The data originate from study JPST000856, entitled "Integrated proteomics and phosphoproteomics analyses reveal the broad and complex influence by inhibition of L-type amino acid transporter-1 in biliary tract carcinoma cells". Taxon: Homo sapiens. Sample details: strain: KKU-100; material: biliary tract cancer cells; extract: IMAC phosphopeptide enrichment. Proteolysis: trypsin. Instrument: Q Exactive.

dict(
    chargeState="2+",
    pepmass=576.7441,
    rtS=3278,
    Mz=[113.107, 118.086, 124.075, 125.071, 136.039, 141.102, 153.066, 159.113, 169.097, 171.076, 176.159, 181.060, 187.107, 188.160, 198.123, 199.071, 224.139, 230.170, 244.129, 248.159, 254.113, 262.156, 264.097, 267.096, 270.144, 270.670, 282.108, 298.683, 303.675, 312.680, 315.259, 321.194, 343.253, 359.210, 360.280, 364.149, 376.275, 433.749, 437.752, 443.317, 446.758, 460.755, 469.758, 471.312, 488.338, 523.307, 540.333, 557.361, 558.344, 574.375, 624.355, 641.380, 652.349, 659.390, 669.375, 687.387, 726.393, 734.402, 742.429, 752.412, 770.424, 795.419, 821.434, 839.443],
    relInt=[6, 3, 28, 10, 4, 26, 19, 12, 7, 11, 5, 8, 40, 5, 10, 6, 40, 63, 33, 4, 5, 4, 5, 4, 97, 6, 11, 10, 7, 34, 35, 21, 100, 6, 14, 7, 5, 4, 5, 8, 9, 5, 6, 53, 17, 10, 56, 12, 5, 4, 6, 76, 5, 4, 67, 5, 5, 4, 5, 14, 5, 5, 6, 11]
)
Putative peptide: [TMT6plex]-LQSET[Phospho]S[Phospho]V [probable]; or [TMT6plex]-LQS[Phospho]ETS[Phospho]V [unlikely]
Same sequence; the site is what is uncertain.
PTMs: a TMT 6/10/11-plex tag on the N-terminus, phosphorylation on T5 and phosphorylation on S6
Elemental formula: C39[13C]4H76N9[15N]O22P2
Monoisotopic mass: 1151.4715 Da
Error: +1.8 ppm
Matched intensity: 40%
Bond coverage: 5 of 6
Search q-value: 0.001
Measured neutral mass: 1151.474 Da
Order not fixed by the main ion series: T5-S6
Labelled peaks, assuming the first:
b1	343.253
b4-H2O	669.375
intact tag	230.170
b3-H2O	540.333
b2	471.312
y2-H3PO4	187.107
a1	315.259
a2	443.317
b5-H3PO4	770.424
b3	558.344
b4	687.387
a4	659.390
y1	118.086